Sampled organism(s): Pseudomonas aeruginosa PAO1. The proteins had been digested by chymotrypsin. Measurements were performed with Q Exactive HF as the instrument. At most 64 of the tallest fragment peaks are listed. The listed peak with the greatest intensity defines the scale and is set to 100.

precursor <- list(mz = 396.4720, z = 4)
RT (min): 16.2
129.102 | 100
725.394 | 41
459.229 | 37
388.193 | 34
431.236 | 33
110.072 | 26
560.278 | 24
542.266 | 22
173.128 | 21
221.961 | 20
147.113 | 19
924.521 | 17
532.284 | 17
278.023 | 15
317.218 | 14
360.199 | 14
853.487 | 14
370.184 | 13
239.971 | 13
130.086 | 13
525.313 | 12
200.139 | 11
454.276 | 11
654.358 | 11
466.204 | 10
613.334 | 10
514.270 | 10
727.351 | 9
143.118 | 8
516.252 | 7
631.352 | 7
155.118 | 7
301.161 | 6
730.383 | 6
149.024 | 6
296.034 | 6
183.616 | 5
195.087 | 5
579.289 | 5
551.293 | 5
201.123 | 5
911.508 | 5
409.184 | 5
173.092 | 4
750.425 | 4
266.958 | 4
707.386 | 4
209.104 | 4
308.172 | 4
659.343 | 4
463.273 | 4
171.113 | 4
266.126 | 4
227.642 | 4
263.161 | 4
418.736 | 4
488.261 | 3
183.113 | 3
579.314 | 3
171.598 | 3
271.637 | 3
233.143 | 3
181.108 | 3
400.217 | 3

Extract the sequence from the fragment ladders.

A neutral mass of 1581.859 Da follows from the precursor at m/z 396.4720 with charge 4+.

y series, read from the C-terminus, beginning at water plus a proton (19.018):
y1 147.113: +128.095 = K
y3 317.218: +170.105 = a gap consistent with A + V, or G + L/I
y4 454.276: +137.058 = H
y5 525.313: +71.037 = A
y6 654.358: +129.045 = E
y7 725.394: +71.036 = A
y8 853.487: +128.093 = K
y9 924.521: +71.034 = A
Last y ion to whole peptide (MH+): 658.35 = residues not identified by this step

b ladder as read from the N-terminus, with a proton (1.007) as the base:
b? 301.161: +300.154 = residues not identified by this step
b? 388.193: +87.032 = S
b? 459.229: +71.036 = A
b? 560.278: +101.049 = T
b? 659.343: +99.065 = V
b? 730.383: +71.040 = A

Sequence with mass gaps: <300.154>SATVAKAEAH<170.105>K.

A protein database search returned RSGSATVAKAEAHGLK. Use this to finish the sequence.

- RSG: calculated 300.155, observed 300.154
- GL: calculated 170.106, observed 170.105
Total: 1581.859 Da calculated, 1581.859 Da from the precursor.

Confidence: very strong, 99%
Ions assigned: 129.102: y1-H2O, 725.394: y7, 459.229: b5, 388.193: b4, 431.236: a5, 110.072: imm H, 560.278: b6, 542.266: b6-H2O, 173.128: internal TV-CO, 147.113: y1, 924.521: y9, 532.284: a6, 317.218: y3, 360.199: a4, 853.487: y8, 370.184: b4-H2O, 130.086: y1-NH3, 525.313: y5, 200.139: internal AK, 454.276: y4, 654.358: y6, 143.118: internal VA-CO, 631.352: a7, 301.161: b3, 730.383: b8, 195.087: internal HG, 201.123: internal TV, 911.508: b10-H2O, 409.184: internal AEAH, 173.092: internal AT, 707.386: y7-H2O, 209.104: internal AH, 308.172: internal HGL, 659.343: b7, 171.113: internal VA, 266.126: internal AHG, 227.642: y4^2+, 263.161: y5^2+, 418.736: y8-NH3^2+, 183.113: internal TV-H2O, 271.637: b6-H2O^2+, 181.108: internal AH-CO, 400.217: internal AKAE